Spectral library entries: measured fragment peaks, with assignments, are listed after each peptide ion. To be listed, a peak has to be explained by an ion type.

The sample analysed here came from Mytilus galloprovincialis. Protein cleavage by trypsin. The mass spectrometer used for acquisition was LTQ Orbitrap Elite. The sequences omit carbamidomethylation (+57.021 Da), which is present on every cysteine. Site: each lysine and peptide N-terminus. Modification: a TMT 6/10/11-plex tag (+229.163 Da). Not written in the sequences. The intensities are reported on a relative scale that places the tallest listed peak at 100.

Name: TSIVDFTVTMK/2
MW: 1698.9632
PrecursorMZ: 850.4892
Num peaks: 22
120.081 12 immonium F
230.170 100 tag ion
303.223 8 a1
331.219 13 b1
376.277 34 y1
418.251 38 b2
503.338 22 a3
507.318 11 y2
513.324 9 b3-H2O
531.334 31 b3
608.366 38 y3
630.403 10 b4
707.432 13 y4
745.430 81 b5
808.481 10 y5
892.500 14 b6
955.548 28 y6
975.534 16 b7-H2O
993.545 37 b7
1070.580 10 y7
1193.654 13 b9
1369.749 10 y10
P(correct): 99%

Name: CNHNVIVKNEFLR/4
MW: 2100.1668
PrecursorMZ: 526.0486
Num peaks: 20
110.071 100 immonium H
120.081 12 immonium F
158.092 5 y1-NH3
175.119 34 y1
230.170 65 tag ion
271.177 7 y2-NH3
288.204 6 y2
312.642 5 b3-NH3²⁺
362.205 6 a1
390.202 23 b1
418.246 5 y3-NH3
435.272 9 y3
476.250 16 a2
504.243 71 b2
567.846 5 y7²⁺
613.307 10 a3
641.303 23 b3
678.355 9 y5
700.419 9 VKNE internal
1134.677 7 y7
P(correct): 99%